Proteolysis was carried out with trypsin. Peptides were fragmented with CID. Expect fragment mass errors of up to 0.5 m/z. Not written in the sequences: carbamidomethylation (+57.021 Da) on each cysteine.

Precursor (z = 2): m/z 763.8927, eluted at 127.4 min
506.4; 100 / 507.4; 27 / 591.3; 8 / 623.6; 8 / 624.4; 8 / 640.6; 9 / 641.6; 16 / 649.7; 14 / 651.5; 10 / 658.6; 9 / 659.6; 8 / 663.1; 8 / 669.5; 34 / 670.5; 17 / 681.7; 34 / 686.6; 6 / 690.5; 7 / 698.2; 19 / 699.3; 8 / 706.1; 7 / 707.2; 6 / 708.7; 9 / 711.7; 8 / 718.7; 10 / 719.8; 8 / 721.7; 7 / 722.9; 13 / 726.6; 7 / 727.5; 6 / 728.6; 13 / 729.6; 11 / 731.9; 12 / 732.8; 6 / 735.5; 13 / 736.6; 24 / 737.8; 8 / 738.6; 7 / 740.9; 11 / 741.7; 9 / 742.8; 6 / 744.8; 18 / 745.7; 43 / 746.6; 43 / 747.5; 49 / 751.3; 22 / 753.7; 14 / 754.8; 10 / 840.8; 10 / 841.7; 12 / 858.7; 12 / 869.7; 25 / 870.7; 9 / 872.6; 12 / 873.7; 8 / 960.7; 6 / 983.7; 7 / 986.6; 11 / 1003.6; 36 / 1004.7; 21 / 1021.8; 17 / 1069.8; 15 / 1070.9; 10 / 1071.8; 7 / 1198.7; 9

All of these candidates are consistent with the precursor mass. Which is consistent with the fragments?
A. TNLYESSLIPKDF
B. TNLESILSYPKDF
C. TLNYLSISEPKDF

Answer: B
Count of matched b and y ions: 7 for A, 10 for B and 5 for C.

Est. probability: 99%
Matched peaks:
506.4 y4
507.4 y4 M+1
640.6 b6-H2O
641.6 b6-NH3
651.5 y5-H2O
658.6 b6
669.5 y5
670.5 y5 M+1
681.7 b12++
841.7 b8-NH3
858.7 b8
869.7 y7
870.7 y7 M+1
1003.6 b9-H2O
1021.8 b9
1069.8 y9
1070.9 y9 M+1
1198.7 y10